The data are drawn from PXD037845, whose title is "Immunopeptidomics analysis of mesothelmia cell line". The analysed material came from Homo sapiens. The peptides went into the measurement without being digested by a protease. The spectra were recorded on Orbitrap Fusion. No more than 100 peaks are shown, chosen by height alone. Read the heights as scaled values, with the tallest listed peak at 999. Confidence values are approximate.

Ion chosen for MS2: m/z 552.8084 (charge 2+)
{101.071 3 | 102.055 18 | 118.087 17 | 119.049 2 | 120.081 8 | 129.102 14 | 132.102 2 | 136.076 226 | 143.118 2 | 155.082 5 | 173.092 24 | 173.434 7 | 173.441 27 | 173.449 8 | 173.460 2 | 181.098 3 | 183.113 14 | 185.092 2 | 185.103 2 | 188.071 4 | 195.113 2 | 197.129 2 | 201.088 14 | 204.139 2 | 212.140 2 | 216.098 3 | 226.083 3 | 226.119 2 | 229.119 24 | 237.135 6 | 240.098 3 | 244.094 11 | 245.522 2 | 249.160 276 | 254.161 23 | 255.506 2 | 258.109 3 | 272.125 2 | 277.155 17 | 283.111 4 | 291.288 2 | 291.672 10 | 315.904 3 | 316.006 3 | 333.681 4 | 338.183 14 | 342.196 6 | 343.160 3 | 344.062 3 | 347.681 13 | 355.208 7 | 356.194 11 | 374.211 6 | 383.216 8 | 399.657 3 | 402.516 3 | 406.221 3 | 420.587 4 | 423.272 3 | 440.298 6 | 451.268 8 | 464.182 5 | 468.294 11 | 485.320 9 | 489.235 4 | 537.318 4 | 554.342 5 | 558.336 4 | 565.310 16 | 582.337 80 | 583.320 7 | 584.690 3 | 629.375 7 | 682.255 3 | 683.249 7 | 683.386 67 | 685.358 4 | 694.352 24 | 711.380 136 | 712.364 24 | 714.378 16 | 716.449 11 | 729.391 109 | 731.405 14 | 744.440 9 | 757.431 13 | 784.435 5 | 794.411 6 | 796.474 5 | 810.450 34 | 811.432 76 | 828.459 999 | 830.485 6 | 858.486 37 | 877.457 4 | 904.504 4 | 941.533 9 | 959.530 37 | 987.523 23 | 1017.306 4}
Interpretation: YIPRTLNEV (firm)
Modifications: none
Calculated mass: 1103.5975 Da
Explained intensity: 78%
Cleavages seen: 6 of 8
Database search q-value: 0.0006
Organism: Homo sapiens
Observed mass: 1103.602 Da
Interpreted peaks:
102.055 → imm. E
118.087 → y1
136.076 → imm. Y
216.098 → NE-CO internal
226.083 → NE-H2O internal
229.119 → y2-H2O
244.094 → NE internal
249.160 → a2
254.161 → PR internal
277.155 → b2
343.160 → y3-H2O
355.208 → PRT internal
356.194 → b3-H2O
374.211 → b3
406.221 → y7-NH3^2
468.294 → IPRT internal
582.337 → PRTLN internal
711.380 → PRTLNE internal
714.378 → y6-NH3
716.449 → a6
731.405 → y6
744.440 → b6
810.450 → y7-H2O
811.432 → y7-NH3
828.459 → y7
830.485 → a7
858.486 → b7
941.533 → y8
959.530 → a8
987.523 → b8